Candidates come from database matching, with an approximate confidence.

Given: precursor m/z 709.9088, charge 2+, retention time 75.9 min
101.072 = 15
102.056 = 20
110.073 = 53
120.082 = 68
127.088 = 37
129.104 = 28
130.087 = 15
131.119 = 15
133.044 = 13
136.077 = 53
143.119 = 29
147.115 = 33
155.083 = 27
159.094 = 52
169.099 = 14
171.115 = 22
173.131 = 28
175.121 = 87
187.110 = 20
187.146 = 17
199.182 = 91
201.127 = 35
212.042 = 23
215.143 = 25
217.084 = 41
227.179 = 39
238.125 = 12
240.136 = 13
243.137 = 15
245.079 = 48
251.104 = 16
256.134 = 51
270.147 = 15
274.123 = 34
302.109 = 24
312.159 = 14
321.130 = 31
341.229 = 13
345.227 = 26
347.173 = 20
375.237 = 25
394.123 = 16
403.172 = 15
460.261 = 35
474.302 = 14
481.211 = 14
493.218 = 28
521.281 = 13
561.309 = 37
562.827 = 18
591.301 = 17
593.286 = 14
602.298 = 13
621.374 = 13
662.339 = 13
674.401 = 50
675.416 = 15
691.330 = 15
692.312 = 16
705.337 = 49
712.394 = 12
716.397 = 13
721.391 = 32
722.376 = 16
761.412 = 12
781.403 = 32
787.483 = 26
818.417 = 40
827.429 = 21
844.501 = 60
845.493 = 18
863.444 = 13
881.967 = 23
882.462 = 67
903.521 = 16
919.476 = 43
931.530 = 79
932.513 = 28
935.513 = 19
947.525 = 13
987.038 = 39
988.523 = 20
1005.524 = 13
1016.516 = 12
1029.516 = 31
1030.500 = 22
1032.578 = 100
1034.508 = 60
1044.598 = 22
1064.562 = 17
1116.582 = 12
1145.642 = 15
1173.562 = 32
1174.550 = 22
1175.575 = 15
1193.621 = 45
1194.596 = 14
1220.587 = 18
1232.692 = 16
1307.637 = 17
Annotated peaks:
175.121 → y1 +R
347.173 → y3 +GD
460.261 → y4 +I
561.309 → y5 +T
674.401 → y6 +L
787.483 → y7 +L
844.501 → y8 +G
931.530 → y9 +S
1032.578 → y10 +T
1232.692 → y12 +SL
187.110 → b2 +VS
169.099 → b2-18
256.134 → b3-18
Hits:
  VSSLTSGLLTIGDR: firm, 99%
Chemical formula: C60H107N17O22 | Monoisotopic mass: 1417.7777 Da | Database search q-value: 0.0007 | Protein match: ATP-citrate synthase (ACLY, P53396) | Protein positions: 921-934 | Organism: Homo sapiens | Termini: one end was not made by the enzyme

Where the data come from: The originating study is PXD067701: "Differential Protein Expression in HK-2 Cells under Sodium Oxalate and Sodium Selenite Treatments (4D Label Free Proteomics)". The material is from Homo sapiens. Proteolytic enzyme: trypsin. MS/MS on Q Exactive, fragmentation by HCD.